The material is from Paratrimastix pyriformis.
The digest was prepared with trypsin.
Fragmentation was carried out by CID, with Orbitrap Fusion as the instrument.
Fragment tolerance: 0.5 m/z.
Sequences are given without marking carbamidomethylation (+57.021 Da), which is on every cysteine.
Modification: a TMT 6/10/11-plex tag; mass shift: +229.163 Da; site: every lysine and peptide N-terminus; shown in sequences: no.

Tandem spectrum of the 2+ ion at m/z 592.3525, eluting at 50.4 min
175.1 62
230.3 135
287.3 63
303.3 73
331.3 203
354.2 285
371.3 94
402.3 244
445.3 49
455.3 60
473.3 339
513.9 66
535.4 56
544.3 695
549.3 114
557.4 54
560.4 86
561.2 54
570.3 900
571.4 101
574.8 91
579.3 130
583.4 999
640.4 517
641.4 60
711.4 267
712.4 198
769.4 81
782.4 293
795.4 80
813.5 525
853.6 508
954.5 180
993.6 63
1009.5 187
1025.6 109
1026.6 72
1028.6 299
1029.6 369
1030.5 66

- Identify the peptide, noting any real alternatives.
  TAAAPATPVR, probability 99%

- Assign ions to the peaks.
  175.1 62 y1
230.3 135 unassigned
287.3 63 unassigned
303.3 73 a1
331.3 203 b1
354.2 285 y3-NH3
371.3 94 y3
402.3 244 b2
445.3 49 a3
455.3 60 unassigned
473.3 339 b3
513.9 66 unassigned
535.4 56 unassigned
544.3 695 b4
549.3 114 unassigned
557.4 54 unassigned
560.4 86 unassigned
561.2 54 unassigned
570.3 900 unassigned
571.4 101 unassigned
574.8 91 unassigned
579.3 130 unassigned
583.4 999 precursor-H2O++
640.4 517 y6
641.4 60 unassigned
711.4 267 y7
712.4 198 unassigned
769.4 81 unassigned
782.4 293 y8
795.4 80 b7-H2O
813.5 525 b7
853.6 508 y9
954.5 180 unassigned
993.6 63 unassigned
1009.5 187 b9
1025.6 109 unassigned
1026.6 72 unassigned
1028.6 299 unassigned
1029.6 369 unassigned
1030.5 66 unassigned

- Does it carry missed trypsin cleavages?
  Count: 0.